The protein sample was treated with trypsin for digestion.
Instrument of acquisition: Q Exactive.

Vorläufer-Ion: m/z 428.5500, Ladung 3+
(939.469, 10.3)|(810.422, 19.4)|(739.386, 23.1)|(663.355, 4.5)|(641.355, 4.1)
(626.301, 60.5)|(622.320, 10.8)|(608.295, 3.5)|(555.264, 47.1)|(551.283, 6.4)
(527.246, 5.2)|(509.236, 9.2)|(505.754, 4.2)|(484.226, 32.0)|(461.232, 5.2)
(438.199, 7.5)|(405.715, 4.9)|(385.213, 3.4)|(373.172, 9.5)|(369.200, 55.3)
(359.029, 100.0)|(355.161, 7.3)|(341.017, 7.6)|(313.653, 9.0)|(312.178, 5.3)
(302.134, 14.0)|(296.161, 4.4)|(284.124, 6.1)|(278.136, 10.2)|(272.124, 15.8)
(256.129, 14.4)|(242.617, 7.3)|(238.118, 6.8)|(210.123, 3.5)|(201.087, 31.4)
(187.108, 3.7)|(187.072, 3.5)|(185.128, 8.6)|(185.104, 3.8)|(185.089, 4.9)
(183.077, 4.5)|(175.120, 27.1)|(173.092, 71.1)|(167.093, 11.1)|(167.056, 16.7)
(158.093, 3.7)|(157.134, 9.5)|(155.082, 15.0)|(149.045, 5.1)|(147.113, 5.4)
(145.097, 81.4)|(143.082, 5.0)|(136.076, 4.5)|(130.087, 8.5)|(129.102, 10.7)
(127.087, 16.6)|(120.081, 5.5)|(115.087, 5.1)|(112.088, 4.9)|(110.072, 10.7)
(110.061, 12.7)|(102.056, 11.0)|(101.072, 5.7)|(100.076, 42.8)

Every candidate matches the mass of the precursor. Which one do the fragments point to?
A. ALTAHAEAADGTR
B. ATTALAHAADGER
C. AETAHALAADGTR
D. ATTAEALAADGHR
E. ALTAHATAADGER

The peptide is ATTAEALAADGHR (D).

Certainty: 0.99
Fragment matches:
102.06,immonium E
110.07,immonium H
112.09,immonium R-NH3
115.09,internal AA-CO
143.08,internal AA
145.10,a2+
155.08,b2-H2O+
157.13,internal AL-CO
158.09,y1-NH3+
173.09,b2+
175.12,y1+
183.08,internal AE-H2O
185.10,y3++
185.13,internal AL
187.07,internal AD
201.09,internal AE
242.62,y4++
256.13,b3-H2O+
272.12,internal AEA
278.14,y5++
284.12,internal TAE-H2O
302.13,internal TAE
312.18,y2+
313.65,y6++
369.20,y3+
373.17,internal TAEA
405.72,y8++
461.23,y9-H2O++
484.23,y4+
505.75,y10++
527.25,b6-H2O+
555.26,y5+
608.30,y6-H2O+
626.30,y6+
739.39,y7+
810.42,y8+
939.47,y9+